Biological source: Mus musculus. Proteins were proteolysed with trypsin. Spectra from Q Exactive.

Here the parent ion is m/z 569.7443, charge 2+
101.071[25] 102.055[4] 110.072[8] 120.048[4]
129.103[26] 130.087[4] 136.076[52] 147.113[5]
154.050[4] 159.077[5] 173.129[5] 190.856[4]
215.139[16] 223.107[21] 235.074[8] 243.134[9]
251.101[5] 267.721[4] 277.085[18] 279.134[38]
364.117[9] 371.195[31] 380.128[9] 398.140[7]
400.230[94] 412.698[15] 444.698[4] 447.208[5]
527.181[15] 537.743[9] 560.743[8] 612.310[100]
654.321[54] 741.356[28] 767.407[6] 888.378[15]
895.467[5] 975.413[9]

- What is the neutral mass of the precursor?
  Result 1137.474 Da; calc: (m/z − 1.00728) × 2.

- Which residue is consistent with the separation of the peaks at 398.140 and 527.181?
  Between the peaks lies a gap of 129.041, matching glutamate (E), for which the residue mass is 129.043.

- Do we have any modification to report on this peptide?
  Yes. Modification(s): oxidation on M3.

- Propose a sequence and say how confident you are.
  YSM[Oxidation]EPDPAGR, confident, 99%

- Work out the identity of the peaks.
  400.23 (y4) | 612.31 (y6) | 741.36 (y7) | 888.38 (y8) | 444.70 (y8^2) | 975.41 (y9) | 251.10 (b2) | 398.14 (b3) | 527.18 (b4) | 412.70 (y8-64^2) | 380.13 (b3-18) | 223.11 (a2) | 537.74 (precursor-64^2) | 560.74 (precursor-18^2) | 235.07 (int(SM[Oxidation])) | 277.09 (int(M[Oxidation]E)) | 364.12 (int(SM[Oxidation]E)) | 102.06 (immonium E) | 136.08 (immonium Y)

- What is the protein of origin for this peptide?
  Gamma-aminobutyric acid type B receptor subunit 2 (Gabbr2, Q80T41), residues 627 to 636.

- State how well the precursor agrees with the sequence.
  By calculation the m/z is 569.7453, which means an error of -1.8 ppm.

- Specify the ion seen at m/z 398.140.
  The peak at m/z 398.140 is the ion b3, which here means the first 3 residues (YSM), charge 1+.

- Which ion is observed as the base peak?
  m/z 612.310 is labelled y6, which refers to the last 6 residues (PDPAGR), charge 1+.